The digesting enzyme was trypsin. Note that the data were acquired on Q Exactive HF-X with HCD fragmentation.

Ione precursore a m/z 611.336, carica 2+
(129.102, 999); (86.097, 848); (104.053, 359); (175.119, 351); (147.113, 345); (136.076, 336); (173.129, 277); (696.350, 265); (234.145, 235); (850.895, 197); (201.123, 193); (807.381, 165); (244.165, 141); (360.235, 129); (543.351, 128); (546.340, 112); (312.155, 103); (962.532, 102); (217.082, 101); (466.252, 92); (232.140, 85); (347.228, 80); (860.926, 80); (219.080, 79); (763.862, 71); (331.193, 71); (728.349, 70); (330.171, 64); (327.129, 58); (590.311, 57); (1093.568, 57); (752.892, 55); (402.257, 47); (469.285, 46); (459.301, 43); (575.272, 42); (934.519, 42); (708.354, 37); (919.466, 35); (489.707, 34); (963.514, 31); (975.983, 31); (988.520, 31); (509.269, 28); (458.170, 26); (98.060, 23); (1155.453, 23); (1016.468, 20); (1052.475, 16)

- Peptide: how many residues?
  The peptide is 11 residues long.

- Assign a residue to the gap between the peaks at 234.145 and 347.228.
  Gap: 113.083 | Match: leucine or isoleucine (L/I) | Residue mass: 113.084

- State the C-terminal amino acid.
  Lysine, symbol K.

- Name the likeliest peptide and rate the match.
  #1 KMANSFPVLSK (99%)

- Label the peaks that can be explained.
  y1	147.11
y2	234.15
y3	347.23
y5	543.35
y9	962.53
y10	1093.57
b9	988.52
y1-H2O	129.10
immonium L/I	86.10
immonium M	104.05

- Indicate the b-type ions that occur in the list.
  b9.

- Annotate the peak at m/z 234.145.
  At m/z 234.145: y2, corresponding to the last 2 residues (SK), charge 1+.

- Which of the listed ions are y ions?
  y1, y2, y3, y5, y9 and y10.